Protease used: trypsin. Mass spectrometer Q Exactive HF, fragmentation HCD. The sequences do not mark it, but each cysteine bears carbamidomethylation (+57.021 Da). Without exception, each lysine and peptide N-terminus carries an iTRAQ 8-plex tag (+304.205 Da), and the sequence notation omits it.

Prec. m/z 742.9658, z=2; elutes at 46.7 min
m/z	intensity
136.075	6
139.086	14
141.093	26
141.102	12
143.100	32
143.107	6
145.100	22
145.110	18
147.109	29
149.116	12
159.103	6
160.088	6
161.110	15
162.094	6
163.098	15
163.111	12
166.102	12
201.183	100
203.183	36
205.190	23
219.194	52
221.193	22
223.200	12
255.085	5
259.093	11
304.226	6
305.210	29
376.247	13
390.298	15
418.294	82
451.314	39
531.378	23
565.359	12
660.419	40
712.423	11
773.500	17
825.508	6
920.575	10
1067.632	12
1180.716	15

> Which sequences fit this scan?
LLELFNK
Match probability: 0.99
Also possible: none close

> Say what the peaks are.
418.294 = b1; 660.419 = b3; 451.314 = y1; 305.210 = whole tag; 531.378 = b2; 773.500 = b4; 390.298 = a1; 1067.632 = y6; 565.359 = y2; 712.423 = y3; 920.575 = b5; 825.508 = y4

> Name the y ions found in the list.
y1, y2, y3, y4 and y6.

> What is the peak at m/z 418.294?
The peak at m/z 418.294 comes from b1, that is, the first residue (L), charge 1+.